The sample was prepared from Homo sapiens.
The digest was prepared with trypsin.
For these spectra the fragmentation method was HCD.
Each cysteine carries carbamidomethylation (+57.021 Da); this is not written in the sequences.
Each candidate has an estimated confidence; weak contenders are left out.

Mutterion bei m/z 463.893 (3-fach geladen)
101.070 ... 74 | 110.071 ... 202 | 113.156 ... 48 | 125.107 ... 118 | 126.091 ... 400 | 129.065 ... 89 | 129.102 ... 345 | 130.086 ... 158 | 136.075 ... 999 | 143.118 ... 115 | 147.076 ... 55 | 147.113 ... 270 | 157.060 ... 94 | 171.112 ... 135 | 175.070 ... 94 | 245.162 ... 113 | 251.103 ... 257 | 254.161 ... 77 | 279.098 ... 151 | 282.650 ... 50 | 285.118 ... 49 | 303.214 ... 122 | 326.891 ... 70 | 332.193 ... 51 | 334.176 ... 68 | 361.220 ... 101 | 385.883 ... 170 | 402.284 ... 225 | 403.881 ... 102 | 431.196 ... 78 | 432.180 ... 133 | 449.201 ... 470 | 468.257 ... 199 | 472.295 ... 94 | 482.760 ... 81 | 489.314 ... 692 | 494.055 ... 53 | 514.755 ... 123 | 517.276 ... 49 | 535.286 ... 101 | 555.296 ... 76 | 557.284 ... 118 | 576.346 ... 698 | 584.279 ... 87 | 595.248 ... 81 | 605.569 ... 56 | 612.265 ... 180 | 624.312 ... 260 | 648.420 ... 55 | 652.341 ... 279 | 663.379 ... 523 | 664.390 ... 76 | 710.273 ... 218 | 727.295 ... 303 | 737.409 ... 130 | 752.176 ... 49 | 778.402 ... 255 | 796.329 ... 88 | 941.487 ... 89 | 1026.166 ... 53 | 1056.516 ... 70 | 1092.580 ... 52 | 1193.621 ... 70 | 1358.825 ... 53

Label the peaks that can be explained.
[(147.11, "y1 +K"), (303.21, "y2 +R"), (402.28, "y3 +V"), (489.31, "y4 +S"), (245.16, "y4^2"), (576.35, "y5 +S"), (663.38, "y6 +S"), (332.19, "y6^2"), (778.40, "y7 +D"), (171.11, "b1 +(+42.01)-K"), (334.18, "b2 +Y"), (449.20, "b3 +D"), (612.27, "b4 +Y"), (727.30, "b5 +D"), (129.10, "y1-H2O"), (130.09, "y1-NH3"), (472.30, "y4-NH3"), (431.20, "b3-H2O"), (432.18, "b3-NH3"), (595.25, "b4-NH3"), (710.27, "b5-NH3"), (143.12, "a1"), (147.08, "int(SS-CO)"), (157.06, "int(SS-H2O)"), (175.07, "int(SS)"), (251.10, "int(YD-CO)"), (279.10, "int(YD)"), (136.08, "immonium Y")]

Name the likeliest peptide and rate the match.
{"(+42.01)-KYDYDSSSVRK": "near certain, 99%"}

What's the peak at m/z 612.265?
m/z 612.265 is assigned as b4, that is, the first 4 residues (KYDY), charge 1+.

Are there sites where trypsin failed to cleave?
The sequence shows 2: after K1 and R10.

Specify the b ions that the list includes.
b1, b2, b3, b4 and b5.